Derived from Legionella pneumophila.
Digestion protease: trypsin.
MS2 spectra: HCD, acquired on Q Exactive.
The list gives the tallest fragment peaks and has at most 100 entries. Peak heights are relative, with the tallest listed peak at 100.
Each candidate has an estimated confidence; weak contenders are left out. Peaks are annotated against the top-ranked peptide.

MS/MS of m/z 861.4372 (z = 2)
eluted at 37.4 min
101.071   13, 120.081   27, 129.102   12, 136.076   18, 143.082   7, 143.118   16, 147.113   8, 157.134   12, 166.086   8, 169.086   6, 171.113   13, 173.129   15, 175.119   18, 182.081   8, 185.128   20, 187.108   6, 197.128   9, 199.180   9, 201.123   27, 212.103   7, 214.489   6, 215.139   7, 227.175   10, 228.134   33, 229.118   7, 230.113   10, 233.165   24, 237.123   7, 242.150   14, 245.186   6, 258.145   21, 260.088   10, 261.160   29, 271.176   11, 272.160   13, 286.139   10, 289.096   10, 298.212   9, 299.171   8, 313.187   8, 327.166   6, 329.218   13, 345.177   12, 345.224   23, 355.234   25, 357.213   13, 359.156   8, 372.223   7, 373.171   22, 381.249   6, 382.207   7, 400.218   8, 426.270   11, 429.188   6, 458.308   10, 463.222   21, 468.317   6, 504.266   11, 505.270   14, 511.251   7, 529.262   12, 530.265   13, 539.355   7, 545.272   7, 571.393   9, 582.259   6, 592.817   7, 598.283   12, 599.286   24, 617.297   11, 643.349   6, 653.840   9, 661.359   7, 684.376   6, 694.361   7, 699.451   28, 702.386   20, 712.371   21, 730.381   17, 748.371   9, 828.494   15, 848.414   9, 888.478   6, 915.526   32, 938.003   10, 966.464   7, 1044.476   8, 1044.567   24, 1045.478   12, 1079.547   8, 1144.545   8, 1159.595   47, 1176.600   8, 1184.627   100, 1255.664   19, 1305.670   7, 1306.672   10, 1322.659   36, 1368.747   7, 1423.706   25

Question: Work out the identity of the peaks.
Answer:
136.076 immonium Y
143.118 a2
171.113 b2
175.119 y1
212.103 int. GAT-H2O
228.134 b3
230.113 int. GAT
242.150 int. LGA
271.176 y2-NH3
298.212 int. ALL
299.171 b4
345.224 y3
355.234 int. GALL
372.223 a5
382.207 b5-H2O
400.218 b5
458.308 y4
545.272 b6-H2O
571.393 y5
699.451 y7
828.494 y8
915.526 y9
1044.567 y10
1159.595 y11
1322.659 y12
1423.706 y13

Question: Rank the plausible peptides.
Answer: GLGATYDESEGALLGIR (prob. 99%)